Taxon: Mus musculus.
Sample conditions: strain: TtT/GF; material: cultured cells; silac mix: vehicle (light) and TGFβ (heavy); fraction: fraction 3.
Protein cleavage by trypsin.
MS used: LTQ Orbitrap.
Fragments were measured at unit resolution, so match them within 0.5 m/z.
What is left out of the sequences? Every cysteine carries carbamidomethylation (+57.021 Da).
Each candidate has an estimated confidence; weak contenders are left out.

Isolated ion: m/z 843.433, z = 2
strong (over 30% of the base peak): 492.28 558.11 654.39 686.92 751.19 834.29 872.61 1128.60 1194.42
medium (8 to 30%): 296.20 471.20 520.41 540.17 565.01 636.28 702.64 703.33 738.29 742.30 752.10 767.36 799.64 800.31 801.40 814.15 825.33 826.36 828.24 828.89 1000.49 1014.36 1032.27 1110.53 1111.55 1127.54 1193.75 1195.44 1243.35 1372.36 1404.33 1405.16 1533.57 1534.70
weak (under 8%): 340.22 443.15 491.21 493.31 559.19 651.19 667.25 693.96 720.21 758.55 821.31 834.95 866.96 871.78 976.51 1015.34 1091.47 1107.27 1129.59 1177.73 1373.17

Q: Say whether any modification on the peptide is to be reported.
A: Yes, a heavy SILAC label on R10 and a heavy SILAC label on K14.

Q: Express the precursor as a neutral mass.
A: With 1.00728 as the proton mass, (m/z − 1.00728) × 2 = 1684.851 Da.

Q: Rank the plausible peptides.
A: SPEEDQQAFR[+6.0201]PLEK[+6.0201]
Reliability: almost certain
Close rivals: none in contention

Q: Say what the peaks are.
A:
b3-H2O 296.20
b4 443.15
y4 492.28
y4 iso1 493.31
b5-H2O 540.17
b5 558.11
b5 iso1 559.19
y9²⁺ 565.01
y5-H2O 636.28
y5 654.39
y11²⁺ 686.92
y12-H2O²⁺ 742.30
y12²⁺ 751.19
b13²⁺ 767.36
y13²⁺ 800.31
y6 801.40
b7 814.15
prec-H2O²⁺ 834.29
y7 872.61
y8 1000.49
b9-H2O 1014.36
b9 1032.27
y9-H2O 1110.53
y9-NH3 1111.55
y9 1128.60
y9 iso1 1129.59
b10 1194.42
b10 iso1 1195.44
y10 1243.35
b13 1533.57
b13 iso1 1534.70

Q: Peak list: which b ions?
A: b4, b5, b7, b9, b10 and b13.

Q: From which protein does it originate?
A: Nestin (Nes, Q6P5H2), residues 688 to 701.

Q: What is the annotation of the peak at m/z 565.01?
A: The ion y9²⁺ gives the peak at m/z 565.01; it corresponds to the last 9 residues (QQAFRPLEK), charge 2+.